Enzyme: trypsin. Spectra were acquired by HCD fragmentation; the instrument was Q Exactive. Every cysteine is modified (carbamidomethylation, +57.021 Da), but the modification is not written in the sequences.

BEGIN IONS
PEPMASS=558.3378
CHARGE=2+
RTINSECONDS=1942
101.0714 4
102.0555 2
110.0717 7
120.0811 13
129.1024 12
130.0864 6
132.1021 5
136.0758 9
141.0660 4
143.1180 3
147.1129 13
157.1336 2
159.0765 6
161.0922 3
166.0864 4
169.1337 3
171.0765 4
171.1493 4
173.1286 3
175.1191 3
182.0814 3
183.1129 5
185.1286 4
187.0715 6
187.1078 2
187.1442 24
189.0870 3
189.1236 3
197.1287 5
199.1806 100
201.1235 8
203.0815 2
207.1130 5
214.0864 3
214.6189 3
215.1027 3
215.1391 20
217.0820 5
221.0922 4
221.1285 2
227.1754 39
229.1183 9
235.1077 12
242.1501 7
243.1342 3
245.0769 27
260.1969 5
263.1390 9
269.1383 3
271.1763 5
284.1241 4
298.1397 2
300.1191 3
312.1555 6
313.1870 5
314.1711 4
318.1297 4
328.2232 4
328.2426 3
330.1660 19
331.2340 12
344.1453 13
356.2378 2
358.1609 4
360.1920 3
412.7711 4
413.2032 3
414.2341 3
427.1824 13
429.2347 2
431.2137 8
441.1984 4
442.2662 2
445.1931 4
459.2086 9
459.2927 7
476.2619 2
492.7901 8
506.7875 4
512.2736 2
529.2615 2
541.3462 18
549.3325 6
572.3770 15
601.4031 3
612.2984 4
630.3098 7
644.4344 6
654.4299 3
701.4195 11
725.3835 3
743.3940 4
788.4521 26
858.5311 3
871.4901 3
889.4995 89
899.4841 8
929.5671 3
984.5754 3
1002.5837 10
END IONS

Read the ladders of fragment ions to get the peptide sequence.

The neutral mass calculated from the precursor m/z 558.3378 and charge 2+ is 1114.661 Da.

The y-ion series, read from the C-terminus, with a start of 19.018 (water plus a proton):
y1 147.1129: +128.0951 = K
y2 260.1969: +113.0840 = L/I
y3 331.2340: +71.0371 = A
y4 459.2927: +128.0587 = Q
y5 572.3770: +113.0843 = L/I
y6 701.4195: +129.0425 = E
y7 788.4521: +87.0326 = S
y8 889.4995: +101.0474 = T
y9 1002.5837: +113.0842 = L/I
Step from the last y ion to MH+: 113.08 = L/I

The b series goes from the N-terminus, and its starting value is a proton (1.007):
b2 227.1754: +226.1681 = tentatively L/I + L/I
b3 328.2232: +101.0478 = T

With a calculated mass of 1114.660 Da, LLTSELQALK is the matched peptide. The ladders do not distinguish L from I.

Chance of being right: 0.99
Identified fragments: 199.1806 [a2]; 889.4995 [y8]; 227.1754 [b2]; 788.4521 [y7]; 187.1442 [internal-LT-CO]; 215.1391 [internal-LT]; 330.1660 [internal-SEL]; 572.3770 [y5]; 147.1129 [y1]; 331.2340 [y3]; 129.1024 [y1-H2O]; 701.4195 [y6]; 1002.5837 [y9]; 492.7901 [y9-H2O^2+]; 431.2137 [internal-LTSE]; 459.2927 [y4]; 242.1501 [internal-LQ]; 312.1555 [internal-SEL-H2O]; 549.3325 [prec-H2O^2+]; 130.0864 [y1-NH3]; 260.1969 [y2]; 313.1870 [internal-LQA]; 197.1287 [internal-LT-H2O]; 217.0820 [internal-SE]; 318.1297 [internal-TSE]; 328.2232 [b3]; 101.0714 [imm Q]; 185.1286 [internal-AL]; 171.0765 [internal-TS-H2O]; 161.0922 [internal-TS-CO]; 189.0870 [internal-TS]; 243.1342 [internal-EL]; 300.1191 [internal-TSE-H2O]; 984.5754 [y9-H2O]; 871.4901 [y8-H2O]; 102.0555 [imm E]; 157.1336 [internal-AL-CO]; 442.2662 [y4-NH3]